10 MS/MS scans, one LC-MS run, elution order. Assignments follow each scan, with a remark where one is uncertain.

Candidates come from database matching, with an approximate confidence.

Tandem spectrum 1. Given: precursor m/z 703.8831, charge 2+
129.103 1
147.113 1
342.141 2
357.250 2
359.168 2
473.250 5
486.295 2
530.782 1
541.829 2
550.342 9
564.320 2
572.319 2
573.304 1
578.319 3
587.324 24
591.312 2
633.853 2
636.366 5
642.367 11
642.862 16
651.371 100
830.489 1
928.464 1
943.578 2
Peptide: SDRLM(cam)SFRPIK (long shot)
Annotation:
129.103: y1-H2O
147.113: y1
342.141: b3-NH3
357.250: y3
359.168: b3
651.371: y10-H2O(2+)

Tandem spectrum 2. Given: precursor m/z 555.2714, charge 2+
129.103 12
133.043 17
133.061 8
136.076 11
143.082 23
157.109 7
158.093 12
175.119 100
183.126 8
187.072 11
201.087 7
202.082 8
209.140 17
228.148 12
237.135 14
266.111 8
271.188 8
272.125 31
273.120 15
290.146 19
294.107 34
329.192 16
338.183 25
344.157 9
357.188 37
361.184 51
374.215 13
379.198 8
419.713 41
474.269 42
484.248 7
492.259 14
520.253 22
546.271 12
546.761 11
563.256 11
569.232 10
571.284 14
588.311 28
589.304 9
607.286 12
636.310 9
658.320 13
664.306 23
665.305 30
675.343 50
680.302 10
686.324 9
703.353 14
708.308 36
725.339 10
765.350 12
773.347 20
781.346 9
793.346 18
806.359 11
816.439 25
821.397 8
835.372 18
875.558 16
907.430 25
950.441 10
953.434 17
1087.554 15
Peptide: AAELPPGNYR + a sodium ion in place of a proton (+21.982 Da) (site open) (very likely)
Annotation:
136.076: immonium Y
143.082: b2
157.109: y1-H2O
158.093: y1-NH3
175.119: y1
266.111: a3
294.107: b3
338.183: y2
546.271: prec-H2O(2+)
546.761: prec-NH3(2+)
658.320: b7
686.324: y6-NH3
703.353: y6
816.439: y7
950.441: y8-NH3

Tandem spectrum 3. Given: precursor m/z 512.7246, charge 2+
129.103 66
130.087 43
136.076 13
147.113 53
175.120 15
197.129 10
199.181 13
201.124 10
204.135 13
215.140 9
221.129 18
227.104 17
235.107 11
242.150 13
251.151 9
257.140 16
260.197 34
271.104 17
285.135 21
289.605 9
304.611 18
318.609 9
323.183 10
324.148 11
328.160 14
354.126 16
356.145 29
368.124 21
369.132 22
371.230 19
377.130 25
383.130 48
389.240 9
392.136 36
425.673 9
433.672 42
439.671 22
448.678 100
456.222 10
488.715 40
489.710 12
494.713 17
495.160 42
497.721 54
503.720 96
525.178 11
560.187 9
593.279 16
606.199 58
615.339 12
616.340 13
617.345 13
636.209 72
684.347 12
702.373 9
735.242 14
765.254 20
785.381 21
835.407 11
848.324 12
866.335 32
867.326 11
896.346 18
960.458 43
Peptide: HFSPEELK with a calcium ion in place of two protons (+37.947 Da) (unlocalised) (very likely)
Annotation:
129.103: y1-H2O
130.087: y1-NH3
147.113: y1
257.140: a2
260.197: y2
285.135: b2
318.609: b5(2+)
371.230: y3-H2O
383.130: b6(2+)
389.240: y3
439.671: b7(2+)
503.720: prec-H2O(2+)
636.209: b5
765.254: b6

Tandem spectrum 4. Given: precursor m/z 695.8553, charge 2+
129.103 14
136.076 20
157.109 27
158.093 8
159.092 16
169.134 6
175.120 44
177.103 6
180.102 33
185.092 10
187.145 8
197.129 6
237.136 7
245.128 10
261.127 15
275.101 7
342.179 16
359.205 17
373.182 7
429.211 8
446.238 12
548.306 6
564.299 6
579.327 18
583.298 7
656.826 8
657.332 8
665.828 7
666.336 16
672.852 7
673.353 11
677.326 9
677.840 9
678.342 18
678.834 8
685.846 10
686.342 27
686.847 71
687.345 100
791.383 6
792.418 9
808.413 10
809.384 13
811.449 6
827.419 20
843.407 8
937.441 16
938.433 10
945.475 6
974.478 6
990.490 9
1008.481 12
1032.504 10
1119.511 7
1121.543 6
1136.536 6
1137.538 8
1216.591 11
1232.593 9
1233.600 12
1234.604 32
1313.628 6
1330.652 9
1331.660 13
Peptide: RP(ox)FFPFHSPSR (toss-up) or RPFFP(ox)FHSPSR (long shot)
Localization is not certain.
Annotation for the first candidate:
157.109: y1-H2O
158.093: y1-NH3
175.120: y1
185.092: int. SP
245.128: y2-NH3
342.179: y3-NH3
359.205: y3
429.211: y4-NH3
446.238: y4
564.299: b4
583.298: y5
686.847: prec-H2O(2+)
687.345: prec-NH3(2+)
791.383: b6-NH3
808.413: b6
827.419: y7
945.475: b7
974.478: y8
1032.504: b8
1121.543: y9
1216.591: b10
1234.604: y10

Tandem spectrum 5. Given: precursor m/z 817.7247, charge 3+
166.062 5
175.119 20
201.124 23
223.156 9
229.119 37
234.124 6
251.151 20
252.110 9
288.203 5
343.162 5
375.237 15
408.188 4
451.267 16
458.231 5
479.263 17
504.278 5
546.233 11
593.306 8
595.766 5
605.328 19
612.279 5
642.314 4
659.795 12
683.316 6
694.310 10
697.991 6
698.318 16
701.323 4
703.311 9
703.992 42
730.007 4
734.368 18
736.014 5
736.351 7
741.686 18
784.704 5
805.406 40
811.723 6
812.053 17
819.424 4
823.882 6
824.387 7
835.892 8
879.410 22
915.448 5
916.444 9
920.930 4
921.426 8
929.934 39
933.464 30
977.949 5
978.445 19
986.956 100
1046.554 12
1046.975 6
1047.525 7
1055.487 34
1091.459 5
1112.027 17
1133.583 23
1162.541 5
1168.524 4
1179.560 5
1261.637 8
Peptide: no peptide assigned

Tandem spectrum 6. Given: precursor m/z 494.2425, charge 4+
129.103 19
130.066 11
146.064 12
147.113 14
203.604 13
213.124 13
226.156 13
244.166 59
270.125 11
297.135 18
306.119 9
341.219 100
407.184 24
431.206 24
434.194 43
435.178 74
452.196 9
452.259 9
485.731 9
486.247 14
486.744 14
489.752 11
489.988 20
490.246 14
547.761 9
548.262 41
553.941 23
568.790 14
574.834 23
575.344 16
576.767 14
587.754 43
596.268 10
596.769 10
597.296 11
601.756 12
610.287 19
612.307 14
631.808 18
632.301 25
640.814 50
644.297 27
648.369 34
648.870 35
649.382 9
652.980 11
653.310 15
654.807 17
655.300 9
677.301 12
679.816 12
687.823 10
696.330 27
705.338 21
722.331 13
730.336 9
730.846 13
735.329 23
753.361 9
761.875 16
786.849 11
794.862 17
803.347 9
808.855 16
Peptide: unassigned

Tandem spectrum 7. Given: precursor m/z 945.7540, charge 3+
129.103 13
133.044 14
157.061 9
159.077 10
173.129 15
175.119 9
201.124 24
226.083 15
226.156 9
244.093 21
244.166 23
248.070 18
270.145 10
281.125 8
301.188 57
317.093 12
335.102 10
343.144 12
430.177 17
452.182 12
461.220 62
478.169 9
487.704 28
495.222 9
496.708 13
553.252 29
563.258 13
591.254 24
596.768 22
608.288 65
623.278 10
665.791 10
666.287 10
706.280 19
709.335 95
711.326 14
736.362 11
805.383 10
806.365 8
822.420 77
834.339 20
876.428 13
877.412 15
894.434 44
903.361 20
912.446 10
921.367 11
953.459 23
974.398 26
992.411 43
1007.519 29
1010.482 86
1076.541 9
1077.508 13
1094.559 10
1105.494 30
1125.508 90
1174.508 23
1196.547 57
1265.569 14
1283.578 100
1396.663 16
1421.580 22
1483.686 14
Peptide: LPS(ph)NVDQSALSC(cam)SLSADGMLTFC(cam)GPK (very likely)
Formula: C115H188N31O44PS3; Precursor mass error: +2.7 ppm; Order not fixed by the main ion series: L1-V5, S11-C12, P25-K26
Annotation:
129.103: y1-H2O
133.044: immonium C(cam)
159.077: int. SA
173.129: int. LS-CO
201.124: int. LS
226.156: y2-H2O
244.093: int. DQ
244.166: y2
248.070: int. SC(cam)
301.188: y3
317.093: int. SC(cam)S-H2O
335.102: int. SC(cam)S
461.220: y4
478.169: int. PS(ph)NV
563.258: y10(2+)
591.254: b5
608.288: y5
706.280: b6
709.335: y6
736.362: b7-H3PO4
822.420: y7
834.339: b7
894.434: b9-H3PO4
903.361: b8-H2O
921.367: b8
953.459: y8
974.398: b9-H2O
992.411: b9
1007.519: b10-H3PO4
1010.482: y9
1094.559: b11-H3PO4
1105.494: b10
1125.508: y10
1174.508: b11-H2O
1196.547: y11
1265.569: y12-H2O
1283.578: y12
1396.663: y13
1421.580: b13-H2O
1483.686: y14

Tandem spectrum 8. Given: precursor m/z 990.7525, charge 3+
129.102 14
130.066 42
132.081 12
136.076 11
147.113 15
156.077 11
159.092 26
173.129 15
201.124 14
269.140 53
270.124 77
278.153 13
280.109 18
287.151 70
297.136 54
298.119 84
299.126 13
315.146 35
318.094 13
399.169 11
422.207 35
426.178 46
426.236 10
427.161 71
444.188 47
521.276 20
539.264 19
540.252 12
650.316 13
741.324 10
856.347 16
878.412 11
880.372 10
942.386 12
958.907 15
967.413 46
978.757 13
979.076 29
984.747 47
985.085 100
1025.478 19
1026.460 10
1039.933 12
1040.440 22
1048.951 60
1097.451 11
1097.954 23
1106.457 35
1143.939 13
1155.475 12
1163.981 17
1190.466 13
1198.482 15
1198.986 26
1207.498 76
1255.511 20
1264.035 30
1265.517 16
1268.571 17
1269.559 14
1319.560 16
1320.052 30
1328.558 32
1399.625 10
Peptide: no confident match

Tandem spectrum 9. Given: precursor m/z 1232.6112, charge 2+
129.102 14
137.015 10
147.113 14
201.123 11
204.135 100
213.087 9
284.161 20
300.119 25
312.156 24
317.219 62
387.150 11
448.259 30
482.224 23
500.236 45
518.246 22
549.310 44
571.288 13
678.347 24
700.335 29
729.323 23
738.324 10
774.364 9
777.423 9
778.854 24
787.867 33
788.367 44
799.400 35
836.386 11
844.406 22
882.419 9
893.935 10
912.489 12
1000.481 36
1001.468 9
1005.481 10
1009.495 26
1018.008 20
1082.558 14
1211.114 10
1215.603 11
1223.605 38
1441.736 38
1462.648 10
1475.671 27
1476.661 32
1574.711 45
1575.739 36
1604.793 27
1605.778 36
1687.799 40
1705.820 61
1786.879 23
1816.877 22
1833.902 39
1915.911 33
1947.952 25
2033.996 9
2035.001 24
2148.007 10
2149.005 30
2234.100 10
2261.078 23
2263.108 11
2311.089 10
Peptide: ISTESIQTYEETAVIVETMIGK, carrying a sodium ion in place of a proton (+21.982 Da) at an undetermined site (very likely)
Annotation:
129.102: y1-H2O
147.113: y1
201.123: b2
204.135: y2
284.161: b3-H2O
317.219: y3
448.259: y4
500.236: b5-H2O
518.246: b5
549.310: y5
678.347: y6
777.423: y7
844.406: y15-H2O(2+)
1005.481: b9-H2O
1223.605: prec-H2O(2+)
1441.736: y13
1475.671: b13
1574.711: b14
1604.793: y14
1687.799: b15
1705.820: y15
1786.879: b16
1816.877: y16-NH3
1833.902: y16
1915.911: b17
2033.996: y18
2148.007: b19
2261.078: b20

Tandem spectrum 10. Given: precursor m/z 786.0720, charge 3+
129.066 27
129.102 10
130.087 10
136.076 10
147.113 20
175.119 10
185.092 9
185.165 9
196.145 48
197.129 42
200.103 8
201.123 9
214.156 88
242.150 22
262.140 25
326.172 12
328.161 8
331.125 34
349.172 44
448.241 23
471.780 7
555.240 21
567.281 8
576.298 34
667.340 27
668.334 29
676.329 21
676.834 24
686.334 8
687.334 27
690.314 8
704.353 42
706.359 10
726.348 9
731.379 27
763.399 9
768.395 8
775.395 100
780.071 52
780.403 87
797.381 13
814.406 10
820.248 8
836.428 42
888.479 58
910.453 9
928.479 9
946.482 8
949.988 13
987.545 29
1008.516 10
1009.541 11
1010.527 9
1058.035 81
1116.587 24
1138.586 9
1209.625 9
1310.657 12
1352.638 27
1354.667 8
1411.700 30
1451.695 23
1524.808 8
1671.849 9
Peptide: QITDNIFLTTAEVIAQQVSDK and a sodium ion in place of a proton (+21.982 Da), position not fixed by the fragments (very likely)
Annotation:
129.102: y1-H2O
130.087: y1-NH3
147.113: y1
200.103: int. AQ
214.156: a2
242.150: b2
262.140: y2
326.172: b3-NH3
328.161: int. AQQ
331.125: int. TDN
349.172: y3
448.241: y4
555.240: b5-NH3
576.298: y5
667.340: b6-H2O
668.334: b6-NH3
687.334: y6-NH3
704.353: y6
706.359: y13(2+)
775.395: y7
780.071: prec-H2O(3+)
780.403: prec-NH3(3+)
814.406: b7-H2O
836.428: y15(2+)
888.479: y8
928.479: b8-NH3
949.988: y17(2+)
987.545: y9
1058.035: y19(2+)
1138.586: y10
1209.625: y11
1310.657: y12
1352.638: b12-NH3
1411.700: y13
1451.695: b13-NH3
1524.808: y14
1671.849: y15

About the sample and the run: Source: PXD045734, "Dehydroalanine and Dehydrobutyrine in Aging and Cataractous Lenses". Biological source: Homo sapiens. Conditions of this sample: material: lens fiber cells; extract: urea-insoluble fraction. The proteins underwent trypsin digestion. Instrument and fragmentation method: Q Exactive, HCD.